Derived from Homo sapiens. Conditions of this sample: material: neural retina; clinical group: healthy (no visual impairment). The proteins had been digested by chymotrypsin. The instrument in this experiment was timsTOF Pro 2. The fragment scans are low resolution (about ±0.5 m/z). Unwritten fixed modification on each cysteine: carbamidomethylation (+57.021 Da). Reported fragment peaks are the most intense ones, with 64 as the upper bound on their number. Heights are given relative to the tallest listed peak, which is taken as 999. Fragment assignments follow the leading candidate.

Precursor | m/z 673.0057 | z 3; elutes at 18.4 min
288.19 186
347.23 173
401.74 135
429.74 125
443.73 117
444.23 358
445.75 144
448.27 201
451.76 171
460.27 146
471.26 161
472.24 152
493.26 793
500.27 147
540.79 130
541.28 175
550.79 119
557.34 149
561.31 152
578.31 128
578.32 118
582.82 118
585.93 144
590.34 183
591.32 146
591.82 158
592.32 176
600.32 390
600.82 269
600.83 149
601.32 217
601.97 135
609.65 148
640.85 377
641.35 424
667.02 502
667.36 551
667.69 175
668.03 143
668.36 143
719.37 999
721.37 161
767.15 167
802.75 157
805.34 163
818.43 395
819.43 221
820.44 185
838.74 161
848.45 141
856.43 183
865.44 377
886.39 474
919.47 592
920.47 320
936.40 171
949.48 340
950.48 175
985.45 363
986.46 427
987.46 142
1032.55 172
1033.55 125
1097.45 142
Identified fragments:
288.19  y3
443.73  b8(2+)
444.23  b4
460.27  y9(2+)
493.26  b9(2+)
540.79  b10-H2O(2+)
541.28  b5
590.34  y6
600.32  b11(2+)
640.85  b12-H2O(2+)
667.36  p-H2O(3+)
719.37  y7
818.43  y8
819.43  y8 isotope
856.43  b16-H2O(2+)
865.44  b16(2+)
886.39  b8
919.47  y9
920.47  y9 isotope
949.48  b18(2+)
985.45  b9
1032.55  y10
1033.55  y10 isotope
Best match: GTREPDTEVITVEKSSPAT [almost certain, 99%]
Modified residues: none
Elemental formula: C84H141N23O34
Calculated monoisotopic mass: 2016.0011 Da
Precursor error: -2.9 ppm
Matched intensity: 52%
Bond coverage: 10 of 18
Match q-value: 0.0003
Protein: Bcl-2-like protein 13 (BCL2L13, Q9BXK5)
Protein positions: 356-374
Taxon: Homo sapiens
Termini: one end was not made by the enzyme